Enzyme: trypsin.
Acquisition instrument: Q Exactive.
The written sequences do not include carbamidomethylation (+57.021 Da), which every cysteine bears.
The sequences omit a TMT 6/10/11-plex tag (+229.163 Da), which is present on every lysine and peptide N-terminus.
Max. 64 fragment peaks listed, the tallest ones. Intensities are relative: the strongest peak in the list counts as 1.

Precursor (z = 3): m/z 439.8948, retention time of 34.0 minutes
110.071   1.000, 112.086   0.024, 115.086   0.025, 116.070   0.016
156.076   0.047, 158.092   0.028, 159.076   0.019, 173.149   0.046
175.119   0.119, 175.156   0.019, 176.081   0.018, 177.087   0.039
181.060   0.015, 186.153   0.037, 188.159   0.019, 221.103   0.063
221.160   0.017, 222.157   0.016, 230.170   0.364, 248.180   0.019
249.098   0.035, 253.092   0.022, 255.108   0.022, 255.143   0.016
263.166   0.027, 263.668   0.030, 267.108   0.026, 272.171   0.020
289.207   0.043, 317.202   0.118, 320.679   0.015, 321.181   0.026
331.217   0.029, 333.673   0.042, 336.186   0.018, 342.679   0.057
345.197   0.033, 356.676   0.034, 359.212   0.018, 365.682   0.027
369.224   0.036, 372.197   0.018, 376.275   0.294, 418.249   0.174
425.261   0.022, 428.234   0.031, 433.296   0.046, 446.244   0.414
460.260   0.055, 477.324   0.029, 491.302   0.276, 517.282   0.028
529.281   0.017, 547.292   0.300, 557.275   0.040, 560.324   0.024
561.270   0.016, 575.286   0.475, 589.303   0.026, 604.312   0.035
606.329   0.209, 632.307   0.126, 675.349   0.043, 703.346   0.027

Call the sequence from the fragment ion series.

The precursor at m/z 439.8948, charge 3+, has a neutral mass of 1316.663 Da.

y series read C-terminus first; origin at water plus a proton (19.018):
y1 376.275: +357.257 = K(+229.16)
y2 491.302: +115.027 = D
y3 606.329: +115.027 = perhaps D
What remains between the final y ion and the whole peptide (MH+)? 711.34 = a gap (residues unknown)

Start at 1.007 (a proton) and follow the b series from the N-terminus:
b1 317.202: +316.195 = S with the terminal +229.16
b2 446.244: +129.042 = E
b3 575.286: +129.042 = E

Across the two ladders, b 575.286 to the complement of y 606.329: 137.06 = H

That gives SEEH{115.027}DK; these steps do not settle the rest.

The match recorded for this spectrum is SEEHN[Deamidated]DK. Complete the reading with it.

N[Deamidated] weighs 115.027, for the gap of 115.027.
Its calculated mass is 1316.661 Da, and the precursor gives 1316.663.

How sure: 99%
Peaks accounted for: {"110.071": "immonium H", "575.286": "b3", "446.244": "b2", "230.170": "tag ion", "547.292": "a3", "376.275": "y1", "491.302": "y2", "606.329": "y3", "418.249": "a2", "317.202": "b1", "289.207": "a1", "557.275": "b3-H2O", "249.098": "internal-EH-H2O", "356.676": "b4^2", "428.234": "b2-H2O", "267.108": "internal-EH", "589.303": "y3-NH3", "253.092": "internal-HN[Deamidated]", "372.197": "y4^2"}